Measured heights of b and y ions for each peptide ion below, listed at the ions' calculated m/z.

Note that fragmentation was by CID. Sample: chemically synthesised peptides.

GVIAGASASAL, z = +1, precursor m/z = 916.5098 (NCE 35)
picco 398.240: 1 = b5;
picco 448.240: 2 = y5;
picco 469.277: 9 = b6;
picco 519.277: 5 = y6;
picco 556.309: 9 = b7;
picco 576.299: 9 = y7;
picco 627.346: 32 = b8;
picco 647.336: 13 = y8;
picco 714.378: 35 = b9;
picco 760.420: 9 = y9;
picco 785.415: 100 = b10;
picco 859.488: 5 = y10

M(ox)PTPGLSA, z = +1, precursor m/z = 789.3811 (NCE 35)
picco 245.095: 5 = b2;
picco 290.171: 2 = y3;
picco 346.143: 8 = b3;
picco 443.196: 2 = b4;
picco 444.245: 100 = y5;
picco 500.217: 7 = b5;
picco 545.293: 45 = y6;
picco 613.301: 50 = b6;
picco 642.346: 7 = y7;
picco 700.333: 34 = b7

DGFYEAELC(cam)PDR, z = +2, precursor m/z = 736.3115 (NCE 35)
picco 290.146: 2 = y2;
picco 320.124: 13 = b3;
picco 387.199: 53 = y3;
picco 395.182: 4 = y6++;
picco 430.700: 4 = y7++;
picco 483.187: 6 = b4;
picco 547.229: 100 = y4;
picco 576.753: 9 = y9++;
picco 612.230: 18 = b5;
picco 650.287: 4 = y10++;
picco 660.313: 35 = y5;
picco 678.798: 2 = y11++;
picco 683.267: 19 = b6;
picco 789.356: 29 = y6;
picco 812.310: 24 = b7;
picco 860.393: 43 = y7;
picco 925.394: 68 = b8;
picco 989.436: 33 = y8;
picco 1085.424: 55 = b9;
picco 1152.499: 21 = y9;
picco 1297.504: 4 = b11

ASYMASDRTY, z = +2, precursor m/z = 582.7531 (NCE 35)
picco 182.081: 17 = y1;
picco 283.129: 18 = y2;
picco 321.148: 1 = y5++;
picco 322.140: 23 = b3;
picco 422.187: 2 = y7++;
picco 439.230: 10 = y3;
picco 441.692: 5 = b8++;
picco 453.180: 19 = b4;
picco 492.216: 26 = b9++;
picco 503.719: 60 = y8++;
picco 524.217: 32 = b5;
picco 547.235: 8 = y9++;
picco 554.257: 28 = y4;
picco 611.249: 6 = b6;
picco 641.289: 93 = y5;
picco 712.326: 100 = y6;
picco 726.276: 5 = b7;
picco 843.367: 39 = y7;
picco 882.377: 30 = b8;
picco 983.425: 49 = b9;
picco 1006.430: 9 = y8

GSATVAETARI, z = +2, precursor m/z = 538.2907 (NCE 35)
picco 288.203: 6 = y2;
picco 317.146: 2 = b4;
picco 359.240: 6 = y3;
picco 380.222: 6 = y7++;
picco 416.214: 14 = b5;
picco 430.745: 7 = y8++;
picco 460.288: 10 = y4;
picco 466.264: 3 = y9++;
picco 472.743: 100 = b10++;
picco 487.251: 6 = b6;
picco 509.780: 10 = y10++;
picco 589.330: 12 = y5;
picco 616.294: 4 = b7;
picco 660.367: 40 = y6;
picco 717.341: 4 = b8;
picco 759.436: 7 = y7;
picco 788.378: 4 = b9;
picco 860.484: 4 = y8;
picco 944.480: 9 = b10

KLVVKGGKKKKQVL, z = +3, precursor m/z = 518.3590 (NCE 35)
picco 231.170: 1 = y2;
picco 341.255: 2 = b3;
picco 372.261: 1 = y6++;
picco 405.782: 3 = b8++;
picco 436.308: 3 = y7++;
picco 440.323: 11 = b4;
picco 464.819: 2 = y8++;
picco 469.829: 9 = b9++;
picco 487.324: 6 = y4;
picco 493.329: 11 = y9++;
picco 533.877: 100 = b10++;
picco 557.377: 2 = y10++;
picco 606.911: 13 = y11++;
picco 615.419: 2 = y5;
picco 656.445: 43 = y12++;
picco 661.953: 8 = b12++;
picco 712.987: 82 = y13++;
picco 743.514: 2 = y6

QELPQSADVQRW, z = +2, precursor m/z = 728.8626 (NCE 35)
picco 258.108: 7 = b2;
picco 361.198: 13 = y2;
picco 371.193: 28 = b3;
picco 468.245: 2 = b4;
picco 489.257: 21 = y3;
picco 543.770: 100 = y9++;
picco 588.325: 27 = y4;
picco 596.304: 4 = b5;
picco 600.312: 32 = y10++;
picco 626.818: 24 = b11++;
picco 664.833: 1 = y11++;
picco 683.336: 2 = b6;
picco 703.352: 34 = y5;
picco 754.373: 5 = b7;
picco 774.389: 15 = y6;
picco 861.421: 28 = y7;
picco 869.400: 5 = b8;
picco 968.468: 5 = b9;
picco 989.480: 4 = y8;
picco 1086.533: 79 = y9;
picco 1096.527: 4 = b10;
picco 1199.617: 13 = y10

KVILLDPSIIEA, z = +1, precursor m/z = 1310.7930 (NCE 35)
picco 454.339: 3 = b4;
picco 567.423: 12 = b5;
picco 629.350: 15 = y6;
picco 682.450: 100 = b6;
picco 744.377: 4 = y7;
picco 779.503: 1 = b7;
picco 857.461: 2 = y8;
picco 866.535: 8 = b8;
picco 970.546: 2 = y9;
picco 979.619: 61 = b9;
picco 1083.630: 3 = y10;
picco 1092.703: 68 = b10;
picco 1221.745: 55 = b11

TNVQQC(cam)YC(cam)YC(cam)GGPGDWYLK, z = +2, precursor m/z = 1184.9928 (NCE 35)
picco 423.260: 13 = y3;
picco 443.225: 5 = b4;
picco 571.283: 13 = b5;
picco 609.340: 38 = y4;
picco 724.366: 13 = y5;
picco 731.314: 10 = b6;
picco 738.308: 1 = y12++;
picco 781.388: 6 = y6;
picco 878.441: 89 = y7;
picco 894.377: 14 = b7;
picco 899.855: 3 = y14++;
picco 935.462: 50 = y8;
picco 963.884: 18 = y15++;
picco 992.484: 100 = y9;
picco 1027.913: 60 = y16++;
picco 1054.408: 14 = b8;
picco 1077.448: 45 = y17++;
picco 1134.469: 7 = y18++;
picco 1152.514: 87 = y10;
picco 1217.471: 20 = b9;
picco 1315.578: 69 = y11;
picco 1377.502: 21 = b10;
picco 1434.524: 16 = b11;
picco 1475.608: 83 = y12;
picco 1491.545: 20 = b12;
picco 1638.672: 47 = y13;
picco 1645.619: 5 = b14;
picco 1760.646: 24 = b15;
picco 1798.702: 44 = y14;
picco 1926.761: 26 = y15;
picco 1946.725: 8 = b16

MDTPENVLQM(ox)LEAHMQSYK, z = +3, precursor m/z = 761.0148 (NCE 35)
picco 247.075: 3 = b2;
picco 310.176: 1 = y2;
picco 348.122: 5 = b3;
picco 627.286: 3 = y10++;
picco 656.307: 3 = y5;
picco 688.261: 3 = b6;
picco 691.316: 4 = y11++;
picco 747.858: 11 = y12++;
picco 793.366: 1 = y6;
picco 797.392: 7 = y13++;
picco 813.369: 1 = b14++;
picco 854.413: 12 = y14++;
picco 864.403: 3 = y7;
picco 878.889: 3 = b15++;
picco 918.935: 8 = y15++;
picco 942.918: 1 = b16++;
picco 967.461: 100 = y16++;
picco 986.434: 4 = b17++;
picco 993.446: 1 = y8;
picco 1017.985: 42 = y17++;
picco 1067.966: 5 = b18++;
picco 1075.498: 27 = y18++